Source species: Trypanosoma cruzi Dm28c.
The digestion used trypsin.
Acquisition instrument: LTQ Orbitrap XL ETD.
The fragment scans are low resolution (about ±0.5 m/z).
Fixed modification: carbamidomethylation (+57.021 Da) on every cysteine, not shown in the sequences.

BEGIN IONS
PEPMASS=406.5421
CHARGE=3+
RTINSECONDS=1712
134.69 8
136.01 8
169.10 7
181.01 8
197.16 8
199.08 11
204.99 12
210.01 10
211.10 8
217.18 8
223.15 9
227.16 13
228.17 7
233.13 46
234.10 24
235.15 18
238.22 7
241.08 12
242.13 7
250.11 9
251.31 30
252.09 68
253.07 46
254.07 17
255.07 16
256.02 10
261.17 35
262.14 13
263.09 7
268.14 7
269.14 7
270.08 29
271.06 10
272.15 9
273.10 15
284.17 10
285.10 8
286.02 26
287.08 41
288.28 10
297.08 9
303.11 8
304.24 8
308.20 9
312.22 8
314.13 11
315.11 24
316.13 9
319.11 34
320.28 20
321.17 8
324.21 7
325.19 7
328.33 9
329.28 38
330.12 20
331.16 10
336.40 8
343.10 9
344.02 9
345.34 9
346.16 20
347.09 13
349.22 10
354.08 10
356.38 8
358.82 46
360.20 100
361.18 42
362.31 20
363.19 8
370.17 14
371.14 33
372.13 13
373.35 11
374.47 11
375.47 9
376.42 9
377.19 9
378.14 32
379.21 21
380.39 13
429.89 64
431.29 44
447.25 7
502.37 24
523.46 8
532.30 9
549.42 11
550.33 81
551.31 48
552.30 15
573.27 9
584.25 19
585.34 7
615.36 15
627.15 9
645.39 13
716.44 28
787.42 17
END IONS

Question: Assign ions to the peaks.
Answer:
303.11 y2 +QR
360.20 y3 +G
502.37 y5 +AA
287.08 y6^2 +A
523.46 y10^2
532.30 b5
645.39 b6 +L
716.44 b7 +A
358.82 b7^2
429.89 b9^2 +AA
284.17 b3-H2O
431.29 y4 or b4
787.42 b8 or y8

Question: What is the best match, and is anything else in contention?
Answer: {"TAEETLAAAGQR": "99%"}

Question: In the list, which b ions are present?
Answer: b5, b6, b7 and b9.

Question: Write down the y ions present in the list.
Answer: y2, y3, y5, y6 and y10.

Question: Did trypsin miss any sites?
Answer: No missed cleavages.

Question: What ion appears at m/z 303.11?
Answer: The annotation at m/z 303.11 is y2, which stands for the last 2 residues (QR), charge 1+.